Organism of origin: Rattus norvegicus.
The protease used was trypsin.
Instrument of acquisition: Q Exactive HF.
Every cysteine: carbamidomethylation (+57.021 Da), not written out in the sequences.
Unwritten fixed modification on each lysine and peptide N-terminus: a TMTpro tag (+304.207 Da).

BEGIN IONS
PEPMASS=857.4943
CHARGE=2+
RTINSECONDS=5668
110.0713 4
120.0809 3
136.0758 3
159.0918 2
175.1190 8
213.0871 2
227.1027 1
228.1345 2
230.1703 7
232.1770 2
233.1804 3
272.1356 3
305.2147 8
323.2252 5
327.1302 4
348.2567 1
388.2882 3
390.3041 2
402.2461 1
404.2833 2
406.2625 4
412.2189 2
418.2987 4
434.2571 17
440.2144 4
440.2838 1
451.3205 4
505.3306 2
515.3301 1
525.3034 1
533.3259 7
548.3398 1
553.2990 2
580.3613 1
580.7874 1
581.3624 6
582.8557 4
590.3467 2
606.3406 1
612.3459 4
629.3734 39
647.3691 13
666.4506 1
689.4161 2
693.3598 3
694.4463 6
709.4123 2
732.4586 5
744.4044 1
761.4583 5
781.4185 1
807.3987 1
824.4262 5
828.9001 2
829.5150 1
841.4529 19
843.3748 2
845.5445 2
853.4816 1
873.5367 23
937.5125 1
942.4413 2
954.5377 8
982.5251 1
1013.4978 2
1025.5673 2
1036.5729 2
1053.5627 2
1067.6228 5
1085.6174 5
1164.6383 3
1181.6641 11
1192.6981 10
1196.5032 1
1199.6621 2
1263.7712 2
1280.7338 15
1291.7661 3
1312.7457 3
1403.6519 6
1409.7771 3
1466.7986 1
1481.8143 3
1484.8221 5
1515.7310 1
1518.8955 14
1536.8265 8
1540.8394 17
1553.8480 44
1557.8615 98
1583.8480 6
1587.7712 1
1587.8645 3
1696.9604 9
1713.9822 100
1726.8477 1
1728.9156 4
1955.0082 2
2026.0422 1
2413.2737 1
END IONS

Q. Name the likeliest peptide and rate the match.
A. EVNLLPDNLLNR
Match confidence: almost certain, 99%

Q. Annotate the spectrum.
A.
* 175.1190 = y1 +R
* 402.2461 = y3 +LN
* 515.3301 = y4 +L
* 629.3734 = y5 +N
* 744.4044 = y6 +D
* 841.4529 = y7 +P
* 954.5377 = y8 +L
* 1067.6228 = y9 +L
* 1181.6641 = y10 +N
* 1280.7338 = y11 +V
* 434.2571 = b1 +E
* 533.3259 = b2 +V
* 647.3691 = b3 +N
* 873.5367 = b5 +LL
* 1085.6174 = b7 +PD
* 1199.6621 = b8 +N
* 1312.7457 = b9 +L
* 272.1356 = y2-17
* 612.3459 = y5-17
* 824.4262 = y7-17
* 937.5125 = y8-17
* 1164.6383 = y10-17
* 406.2625 = a1
* 505.3306 = a2
* 845.5445 = a5
* 1713.9822 = prec
* 327.1302 = internal PDN
* 440.2144 = internal LPDN
* 440.2838 = internal VNLL
* 553.2990 = internal PDNLL
* 305.2147 = cleaved tag

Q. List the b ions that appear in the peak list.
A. b1, b2, b3, b5, b7, b8 and b9.

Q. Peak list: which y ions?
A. y1, y3, y4, y5, y6, y7, y8, y9, y10 and y11.

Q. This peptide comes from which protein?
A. Protein-serine/threonine kinase (Pdk3, A6IPZ9), residues 63 to 74.

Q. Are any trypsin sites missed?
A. No site was missed.